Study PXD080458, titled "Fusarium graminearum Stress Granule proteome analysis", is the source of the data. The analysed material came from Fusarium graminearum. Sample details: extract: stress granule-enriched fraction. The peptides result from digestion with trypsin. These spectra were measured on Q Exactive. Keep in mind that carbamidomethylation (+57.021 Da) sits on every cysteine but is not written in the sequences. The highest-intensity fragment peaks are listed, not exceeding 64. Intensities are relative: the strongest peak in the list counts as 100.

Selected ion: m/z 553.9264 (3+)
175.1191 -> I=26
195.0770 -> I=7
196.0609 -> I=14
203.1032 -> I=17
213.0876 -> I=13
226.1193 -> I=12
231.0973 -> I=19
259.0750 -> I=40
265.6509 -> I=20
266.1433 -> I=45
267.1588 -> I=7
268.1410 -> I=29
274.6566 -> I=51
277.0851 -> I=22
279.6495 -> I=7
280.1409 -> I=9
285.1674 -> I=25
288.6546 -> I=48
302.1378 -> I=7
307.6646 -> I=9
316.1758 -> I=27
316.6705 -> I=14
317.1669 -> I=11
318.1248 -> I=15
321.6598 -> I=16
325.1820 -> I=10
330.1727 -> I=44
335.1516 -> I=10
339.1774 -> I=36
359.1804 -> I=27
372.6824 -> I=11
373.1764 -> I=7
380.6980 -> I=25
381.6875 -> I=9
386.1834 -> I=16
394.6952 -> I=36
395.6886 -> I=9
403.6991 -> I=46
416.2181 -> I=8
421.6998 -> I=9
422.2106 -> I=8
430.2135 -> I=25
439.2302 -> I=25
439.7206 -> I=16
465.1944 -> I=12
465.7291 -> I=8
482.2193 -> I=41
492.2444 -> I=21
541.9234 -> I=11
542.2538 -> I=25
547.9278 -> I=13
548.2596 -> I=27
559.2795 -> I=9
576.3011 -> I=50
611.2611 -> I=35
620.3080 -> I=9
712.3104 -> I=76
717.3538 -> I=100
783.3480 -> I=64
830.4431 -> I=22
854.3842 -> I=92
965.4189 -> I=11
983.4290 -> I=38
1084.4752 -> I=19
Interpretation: QRPGHTEAATEFCR
Assignment confidence: confident
Lower-ranked matches: n/a
Mods: only the fixed ones
Molecular formula: C68H106N24O23S
Monoisotopic mass: 1658.7583 Da
Precursor mass error: -0.6 ppm
Backbone bonds with an ion: 10 of 13
From protein: 3,4-dihydroxy-2-butanone 4-phosphate synthase (FUG_LOCUS693, A0A2H3FLK9)
Taxon: Gibberella zeae
Order not shown by the fragments: Q1-R2, P3-H5
Peak identities: y1 = 175.1191 | internal TE-CO = 203.1032 | internal TE-H2O = 213.0876 | internal TE = 231.0973 | b2-H2O = 267.1588 | b2-NH3 = 268.1410 | b5-H2O²⁺ = 279.6495 | b5-NH3²⁺ = 280.1409 | b2 = 285.1674 | b5²⁺ = 288.6546 | internal TEA = 302.1378 | y2-NH3 = 318.1248 | b6-H2O²⁺ = 330.1727 | y2 = 335.1516 | b6²⁺ = 339.1774 | b7-H2O²⁺ = 394.6952 | b7²⁺ = 403.6991 | b8-H2O²⁺ = 430.2135 | y3-NH3 = 465.1944 | b9-H2O²⁺ = 465.7291 | y3 = 482.2193 | prec-H2O³⁺ = 547.9278 | b5-NH3 = 559.2795 | b5 = 576.3011 | y4 = 611.2611 | y5 = 712.3104 | y6 = 783.3480 | y7 = 854.3842 | y8-H2O = 965.4189 | y8 = 983.4290 | y9 = 1084.4752